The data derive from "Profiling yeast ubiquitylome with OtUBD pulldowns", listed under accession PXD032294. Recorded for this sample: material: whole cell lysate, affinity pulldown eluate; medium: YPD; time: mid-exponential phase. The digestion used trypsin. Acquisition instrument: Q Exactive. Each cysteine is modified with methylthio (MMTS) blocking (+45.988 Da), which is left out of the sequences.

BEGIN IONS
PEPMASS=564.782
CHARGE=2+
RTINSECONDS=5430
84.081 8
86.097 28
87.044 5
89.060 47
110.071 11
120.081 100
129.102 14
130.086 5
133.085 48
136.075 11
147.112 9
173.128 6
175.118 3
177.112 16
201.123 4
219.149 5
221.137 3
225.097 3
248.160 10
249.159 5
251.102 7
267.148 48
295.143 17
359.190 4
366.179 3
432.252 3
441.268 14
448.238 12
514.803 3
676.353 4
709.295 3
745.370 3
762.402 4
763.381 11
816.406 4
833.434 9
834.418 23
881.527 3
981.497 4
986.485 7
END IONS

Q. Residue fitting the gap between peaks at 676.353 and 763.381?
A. It works out to 87.028, which fits serine (S) (residue mass 87.032).

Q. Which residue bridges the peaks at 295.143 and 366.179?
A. The spacing of 71.036 matches alanine (A), whose residue mass is 71.037.

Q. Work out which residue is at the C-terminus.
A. K, lysine.

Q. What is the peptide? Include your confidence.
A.
1. FFASLN(+0.98)AETK, almost certain

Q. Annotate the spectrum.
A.
m/z 147.112: y1 +K
m/z 248.160: y2 +T
m/z 448.238: y4 +AE
m/z 676.353: y6 +LN(+0.98)
m/z 763.381: y7 +S
m/z 834.418: y8 +A
m/z 981.497: y9 +F
m/z 295.143: b2 +FF
m/z 366.179: b3 +A
m/z 129.102: y1-H2O
m/z 130.086: y1-NH3
m/z 359.190: y3-H2O
m/z 745.370: y7-H2O
m/z 816.406: y8-H2O
m/z 267.148: a2
m/z 173.128: internal SL-CO
m/z 201.123: internal SL
m/z 84.081: K-NH3 immonium
m/z 86.097: L/I immonium
m/z 120.081: F immonium

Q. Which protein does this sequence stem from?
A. Purine-cytosine permease FCY2 (FCY2, P17064), residues 63 to 72.